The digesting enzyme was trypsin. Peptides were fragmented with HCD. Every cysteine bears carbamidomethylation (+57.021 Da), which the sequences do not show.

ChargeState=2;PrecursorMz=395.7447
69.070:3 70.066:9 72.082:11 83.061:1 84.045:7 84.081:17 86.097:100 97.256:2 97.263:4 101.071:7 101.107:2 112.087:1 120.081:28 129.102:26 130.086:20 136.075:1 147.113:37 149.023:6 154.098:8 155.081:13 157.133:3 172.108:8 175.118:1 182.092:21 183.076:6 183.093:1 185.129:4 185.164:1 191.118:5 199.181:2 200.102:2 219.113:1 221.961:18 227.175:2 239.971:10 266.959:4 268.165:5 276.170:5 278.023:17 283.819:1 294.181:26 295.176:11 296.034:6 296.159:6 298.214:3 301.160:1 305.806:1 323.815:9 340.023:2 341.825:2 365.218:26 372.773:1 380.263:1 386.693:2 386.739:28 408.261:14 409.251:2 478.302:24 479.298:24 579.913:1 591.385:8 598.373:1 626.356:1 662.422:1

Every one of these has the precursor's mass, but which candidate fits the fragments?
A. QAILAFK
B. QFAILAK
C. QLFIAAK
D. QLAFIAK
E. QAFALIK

Option A. The number of matched b and y ions is 7 for A, 2 for B, 2 for C, 3 for D and 4 for E.

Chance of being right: 99%
Ion assignments:
* 86.097 = L/I immonium
* 147.113 = y1
* 386.739 = precursor-H2O^2
* 120.081 = F immonium
* 294.181 = y2
* 365.218 = y3
* 129.102 = y1-H2O
* 479.298 = b5-H2O
* 478.302 = y4
* 182.092 = b2-H2O
* 130.086 = y1-NH3
* 84.081 = K-NH3 immonium
* 408.261 = b4-H2O
* 295.176 = b3-H2O
* 591.385 = y5
* 172.108 = a2
* 101.071 = a1
* 84.045 = Q-NH3 immonium
* 183.076 = b2-NH3
* 296.159 = b3-NH3
* 191.118 = internal AF-CO
* 276.170 = y2-H2O
* 185.129 = internal AI
* 157.133 = internal AI-CO
* 298.214 = internal AIL
* 199.181 = internal IL-CO
* 200.102 = b2
* 227.175 = internal IL
* 101.107 = K immonium
* 662.422 = y6
* 219.113 = internal AF